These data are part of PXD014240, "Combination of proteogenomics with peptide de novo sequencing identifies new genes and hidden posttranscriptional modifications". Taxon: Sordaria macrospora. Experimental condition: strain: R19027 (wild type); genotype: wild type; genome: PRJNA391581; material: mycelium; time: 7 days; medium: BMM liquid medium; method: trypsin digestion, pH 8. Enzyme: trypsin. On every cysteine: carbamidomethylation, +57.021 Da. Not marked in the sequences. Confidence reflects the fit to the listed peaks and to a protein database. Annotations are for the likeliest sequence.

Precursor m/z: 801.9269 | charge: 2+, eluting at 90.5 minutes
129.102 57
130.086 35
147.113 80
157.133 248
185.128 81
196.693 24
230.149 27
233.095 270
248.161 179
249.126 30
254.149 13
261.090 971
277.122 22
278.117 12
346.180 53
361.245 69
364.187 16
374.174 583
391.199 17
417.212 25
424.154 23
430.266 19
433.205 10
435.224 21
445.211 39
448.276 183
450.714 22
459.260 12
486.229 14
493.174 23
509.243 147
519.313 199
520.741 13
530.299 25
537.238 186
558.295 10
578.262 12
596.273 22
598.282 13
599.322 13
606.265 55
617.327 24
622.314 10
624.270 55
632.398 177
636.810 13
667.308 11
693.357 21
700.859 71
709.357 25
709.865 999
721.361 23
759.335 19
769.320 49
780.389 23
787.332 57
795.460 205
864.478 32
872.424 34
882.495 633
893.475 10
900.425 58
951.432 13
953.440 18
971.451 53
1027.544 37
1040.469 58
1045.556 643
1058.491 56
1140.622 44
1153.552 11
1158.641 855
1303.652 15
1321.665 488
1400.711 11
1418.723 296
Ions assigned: 129.10: y(1)-H2O, 130.09: y(1)-NH3, 147.11: y(1), 157.13: a(2), 185.13: b(2), 230.15: y(2)-H2O, 233.10: int(PM[Dioxidation]-CO), 248.16: y(2), 249.13: int(M[Dioxidation]L-CO), 261.09: int(PM[Dioxidation]), 277.12: int(M[Dioxidation]L), 361.25: y(3), 364.19: int(LYS), 374.17: int(LPM[Dioxidation]), 430.27: y(4)-H2O, 435.22: int(SYLA), 445.21: b(4), 448.28: y(4), 519.31: y(5), 530.30: a(5), 537.24: int(PM[Dioxidation]LY), 558.30: b(5), 624.27: int(PM[Dioxidation]LYS), 632.40: y(6), 700.86: y(12)-H2O(2+), 709.87: y(12)(2+), 721.36: b(6), 787.33: int(PM[Dioxidation]LYSY), 795.46: y(7), 864.48: y(8)-H2O, 882.50: y(8), 953.44: b(8)-H2O, 971.45: b(8), 1027.54: y(9)-H2O, 1045.56: y(9), 1140.62: y(10)-H2O, 1158.64: y(10), 1303.65: y(11)-H2O, 1321.67: y(11), 1400.71: y(12)-H2O, 1418.72: y(12)
First choice: ALPM[Dioxidation]LYSYLASLTK
Est. probability: 90%
Modifications: dioxidation on M4; Elemental formula: C74H119N15O22S; Calculated monoisotopic mass: 1601.8375 Da; Mass error: +1.1 ppm; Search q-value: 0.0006; From protein: V-type proton ATPase subunit H (SMACR_04272, A0A8S9A232); Residues: 159-172; Precursor neutral mass: 1601.839 Da